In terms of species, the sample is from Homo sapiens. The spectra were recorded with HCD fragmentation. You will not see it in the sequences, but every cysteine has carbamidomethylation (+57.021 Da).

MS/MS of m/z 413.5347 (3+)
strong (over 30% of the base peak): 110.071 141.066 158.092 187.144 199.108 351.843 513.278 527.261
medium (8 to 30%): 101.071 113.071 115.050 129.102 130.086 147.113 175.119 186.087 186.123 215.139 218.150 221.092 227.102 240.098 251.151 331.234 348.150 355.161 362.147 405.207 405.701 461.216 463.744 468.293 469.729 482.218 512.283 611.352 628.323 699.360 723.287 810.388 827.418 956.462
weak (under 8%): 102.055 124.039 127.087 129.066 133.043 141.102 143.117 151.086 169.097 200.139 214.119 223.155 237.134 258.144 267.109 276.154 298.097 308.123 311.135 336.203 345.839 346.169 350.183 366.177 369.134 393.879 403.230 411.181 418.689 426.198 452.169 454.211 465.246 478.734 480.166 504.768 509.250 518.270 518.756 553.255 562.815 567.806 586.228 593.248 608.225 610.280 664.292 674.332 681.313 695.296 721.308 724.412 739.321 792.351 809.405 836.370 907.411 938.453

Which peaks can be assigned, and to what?
a2 158.092, y9^3+ 351.843, imm. H 110.071, y9^2+ 527.261, y1-18 129.102, y1 147.113, y2 218.150, b2 186.087, y8-18^2+ 469.729, y6 699.360, y1-17 130.086, y7 827.418, y8 956.462, y7-17 810.388, y7-17^2+ 405.701, y5 628.323, y4 468.293, internal PEQACH 723.287, y3 331.234, internal PEQ 355.161, imm. Q 101.071, internal ACHL 482.218, internal ACH 369.134, y8^2+ 478.734, internal CHL 411.181, y8-18 938.453, imm. E 102.055, y6^2+ 350.183, imm. C(cam) 133.043, y2-18 200.139, internal PEQAC 586.228, internal APEQ 426.198

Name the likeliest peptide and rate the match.
NAPEQACHLAK, firm